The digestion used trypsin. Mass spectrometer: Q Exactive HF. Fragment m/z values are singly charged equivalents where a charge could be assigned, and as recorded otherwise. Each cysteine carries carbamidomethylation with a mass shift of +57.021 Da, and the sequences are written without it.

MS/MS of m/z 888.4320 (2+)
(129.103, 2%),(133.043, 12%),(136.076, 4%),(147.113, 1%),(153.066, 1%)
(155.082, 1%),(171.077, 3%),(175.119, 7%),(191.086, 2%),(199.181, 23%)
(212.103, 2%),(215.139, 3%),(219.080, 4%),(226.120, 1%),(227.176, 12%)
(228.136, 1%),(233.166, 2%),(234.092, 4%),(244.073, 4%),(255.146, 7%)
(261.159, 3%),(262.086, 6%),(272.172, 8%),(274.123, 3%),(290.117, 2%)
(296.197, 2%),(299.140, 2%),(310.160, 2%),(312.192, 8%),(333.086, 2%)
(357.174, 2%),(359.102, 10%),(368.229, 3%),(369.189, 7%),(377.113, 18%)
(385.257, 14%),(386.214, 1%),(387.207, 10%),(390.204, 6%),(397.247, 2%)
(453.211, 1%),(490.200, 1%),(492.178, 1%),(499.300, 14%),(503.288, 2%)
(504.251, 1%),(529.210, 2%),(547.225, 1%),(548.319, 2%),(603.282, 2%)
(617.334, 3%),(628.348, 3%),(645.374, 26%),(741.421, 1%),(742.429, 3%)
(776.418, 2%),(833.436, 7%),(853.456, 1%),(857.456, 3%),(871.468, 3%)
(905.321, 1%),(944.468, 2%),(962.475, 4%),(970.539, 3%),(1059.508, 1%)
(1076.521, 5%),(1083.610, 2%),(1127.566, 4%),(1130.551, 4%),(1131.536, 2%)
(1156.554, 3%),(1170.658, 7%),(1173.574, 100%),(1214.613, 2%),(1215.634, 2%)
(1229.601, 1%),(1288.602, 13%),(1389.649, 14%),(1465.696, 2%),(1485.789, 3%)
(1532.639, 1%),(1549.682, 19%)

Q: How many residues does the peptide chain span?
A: 15 residues.

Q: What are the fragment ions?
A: y1 +R at 175.119, y3 +PL at 385.257, y4 +Y at 548.319, y5 +P at 645.374, y6 +M at 776.418, y7 +G at 833.436, y8 +T[Formyl] at 962.475, y9 +N at 1076.521, y10 +P at 1173.574, y11 +D at 1288.602, y12 +T at 1389.649, y13 +C at 1549.682, b2 +II at 227.176, b3 +C at 387.207, b5 +TD at 603.282, y3-17 at 368.229, y5-17 at 628.348, y8-18 at 944.468, y10-17 at 1156.554, a2 at 199.181, int PN at 212.103, int CT-28 at 234.092, int CT-18 at 244.073, int CT at 262.086, int IC at 274.123, int CTD-18 at 359.102, int CTD at 377.113, int ICTD at 490.200, int PNT[Formyl]GM at 529.210, immonium C(cam) at 133.043, immonium Y at 136.076

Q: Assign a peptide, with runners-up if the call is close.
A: IICTDPNT[Formyl]GMPYPLR
Match confidence: 0.90

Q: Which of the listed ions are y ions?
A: y1, y3, y4, y5, y6, y7, y8, y9, y10, y11, y12 and y13.